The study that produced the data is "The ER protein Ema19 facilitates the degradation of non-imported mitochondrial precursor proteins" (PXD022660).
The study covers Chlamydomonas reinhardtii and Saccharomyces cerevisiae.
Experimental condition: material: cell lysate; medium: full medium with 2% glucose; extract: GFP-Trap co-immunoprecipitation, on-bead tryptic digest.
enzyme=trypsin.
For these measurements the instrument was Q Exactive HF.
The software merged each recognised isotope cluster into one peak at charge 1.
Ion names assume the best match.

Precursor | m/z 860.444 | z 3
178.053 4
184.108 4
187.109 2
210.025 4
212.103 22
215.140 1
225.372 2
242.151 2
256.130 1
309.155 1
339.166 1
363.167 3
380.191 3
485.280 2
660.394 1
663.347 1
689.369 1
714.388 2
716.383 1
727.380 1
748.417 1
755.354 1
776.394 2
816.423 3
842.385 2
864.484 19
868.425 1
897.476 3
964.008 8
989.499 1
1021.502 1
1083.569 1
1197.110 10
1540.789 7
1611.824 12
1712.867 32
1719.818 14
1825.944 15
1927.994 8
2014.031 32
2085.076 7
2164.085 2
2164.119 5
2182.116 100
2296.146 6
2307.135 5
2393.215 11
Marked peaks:
897.476  y9
663.347  y13^2
727.380  y14^2
1540.789  y15
1611.824  y16
1712.867  y17
1825.944  y18
964.008  y19^2
2014.031  y20
2085.076  y21
2182.116  y22
2296.146  y23
2393.215  y24
1197.110  y24^2
187.109  b2
2164.119  y22-H2O
380.191  b4-H2O
184.108  int PN-CO
212.103  int PN
215.140  int TL
256.130  int PAS
309.155  int PNP
Putative peptide: SVPNPASTLTASQSNARPSPPTAATR
Confidence in the match: very strong, 99%
Runners-up: none close
Modified residues: none; Chemical formula: C107H179N35O39; Explained intensity: 77%; Cleavages seen: 13 of 25; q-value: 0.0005; Source protein: Myosin-5 (MYO5, Q04439); Position in protein: 1027-1052; Observed mass: 2578.310 Da